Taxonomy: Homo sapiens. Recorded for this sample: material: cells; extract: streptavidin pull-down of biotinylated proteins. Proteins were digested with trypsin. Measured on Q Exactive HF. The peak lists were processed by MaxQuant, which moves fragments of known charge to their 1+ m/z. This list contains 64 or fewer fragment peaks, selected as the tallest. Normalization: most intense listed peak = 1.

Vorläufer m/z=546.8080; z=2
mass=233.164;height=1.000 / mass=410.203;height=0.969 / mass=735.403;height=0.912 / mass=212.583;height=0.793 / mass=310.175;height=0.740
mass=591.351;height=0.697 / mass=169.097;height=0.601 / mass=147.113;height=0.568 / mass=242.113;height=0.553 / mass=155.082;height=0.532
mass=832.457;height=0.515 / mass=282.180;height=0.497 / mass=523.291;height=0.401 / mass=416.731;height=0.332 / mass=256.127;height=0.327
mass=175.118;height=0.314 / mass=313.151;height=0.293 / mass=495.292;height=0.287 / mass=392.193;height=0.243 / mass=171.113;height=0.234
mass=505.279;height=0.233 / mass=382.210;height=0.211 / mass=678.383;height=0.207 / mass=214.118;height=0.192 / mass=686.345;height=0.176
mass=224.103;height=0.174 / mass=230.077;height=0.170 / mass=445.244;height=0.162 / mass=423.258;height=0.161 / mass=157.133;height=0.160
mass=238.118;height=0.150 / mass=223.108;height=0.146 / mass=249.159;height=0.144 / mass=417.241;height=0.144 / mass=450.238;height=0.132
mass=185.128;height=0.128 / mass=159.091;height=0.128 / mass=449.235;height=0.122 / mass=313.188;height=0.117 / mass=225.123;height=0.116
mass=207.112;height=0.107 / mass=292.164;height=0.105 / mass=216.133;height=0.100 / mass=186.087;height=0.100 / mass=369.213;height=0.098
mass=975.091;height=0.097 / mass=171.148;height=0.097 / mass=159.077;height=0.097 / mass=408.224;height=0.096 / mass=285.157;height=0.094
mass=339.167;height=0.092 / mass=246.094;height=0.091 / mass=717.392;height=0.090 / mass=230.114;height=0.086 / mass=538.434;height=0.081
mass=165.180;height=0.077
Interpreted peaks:
147.113,y1
310.175,y2
423.258,y3
591.351,y5
678.383,y6
735.403,y7
832.457,y8
416.731,y8^2+
292.164,y2-H2O
717.392,y7-H2O
233.164,a2
224.103,int PGS-H2O
238.118,int SPA-H2O
242.113,int PGS
256.127,int SPA
282.180,int PAI
313.151,int GSPA
339.167,int PGSP
369.213,int SPAI
410.203,int PGSPA
445.244,int PAIY
523.291,int PGSPAI
Candidates:
- LFPGSPAIYK [99%]
Modifications: none | Precursor error: -0.1 ppm | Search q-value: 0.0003 | Measured neutral mass: 1091.601 Da